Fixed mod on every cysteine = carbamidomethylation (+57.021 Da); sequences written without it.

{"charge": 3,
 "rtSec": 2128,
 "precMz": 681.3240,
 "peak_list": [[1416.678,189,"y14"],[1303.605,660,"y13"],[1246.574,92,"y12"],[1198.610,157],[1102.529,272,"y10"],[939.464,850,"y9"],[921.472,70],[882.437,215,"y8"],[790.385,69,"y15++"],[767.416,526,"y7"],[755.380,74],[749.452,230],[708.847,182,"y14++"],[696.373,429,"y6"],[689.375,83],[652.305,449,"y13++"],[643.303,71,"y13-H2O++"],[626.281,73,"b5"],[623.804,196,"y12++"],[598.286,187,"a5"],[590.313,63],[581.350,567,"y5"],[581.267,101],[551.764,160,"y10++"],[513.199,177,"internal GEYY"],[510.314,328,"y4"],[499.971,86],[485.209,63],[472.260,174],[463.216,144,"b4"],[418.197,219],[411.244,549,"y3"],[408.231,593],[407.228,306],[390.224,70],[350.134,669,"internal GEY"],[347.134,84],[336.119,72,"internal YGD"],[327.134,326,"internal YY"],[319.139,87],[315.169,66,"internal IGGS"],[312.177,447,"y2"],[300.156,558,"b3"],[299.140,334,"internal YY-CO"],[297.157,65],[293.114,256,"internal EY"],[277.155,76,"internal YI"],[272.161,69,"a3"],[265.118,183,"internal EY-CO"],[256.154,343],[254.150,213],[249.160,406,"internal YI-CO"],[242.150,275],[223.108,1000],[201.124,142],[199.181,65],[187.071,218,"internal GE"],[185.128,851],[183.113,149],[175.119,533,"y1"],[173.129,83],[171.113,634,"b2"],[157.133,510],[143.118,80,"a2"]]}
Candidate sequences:
#1 IGEYYIGGSYGDADAVVHR - 99%
Monoisotopic mass: 2040.9541 Da
Error: -1.9 ppm
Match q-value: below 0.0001
Species: Myxococcus xanthus
Order not shown by the fragments: I1-G2, G8-S9

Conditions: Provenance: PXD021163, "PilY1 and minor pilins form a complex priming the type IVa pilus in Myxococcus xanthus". Sample source (organism): Myxococcus xanthus DK 1622. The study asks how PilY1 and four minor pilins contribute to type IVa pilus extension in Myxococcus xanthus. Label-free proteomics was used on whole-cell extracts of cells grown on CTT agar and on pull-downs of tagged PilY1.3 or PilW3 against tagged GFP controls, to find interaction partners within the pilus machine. Recorded for this sample: strain: DK1622 derivative. Protease: trypsin. Which instrument? Q Exactive.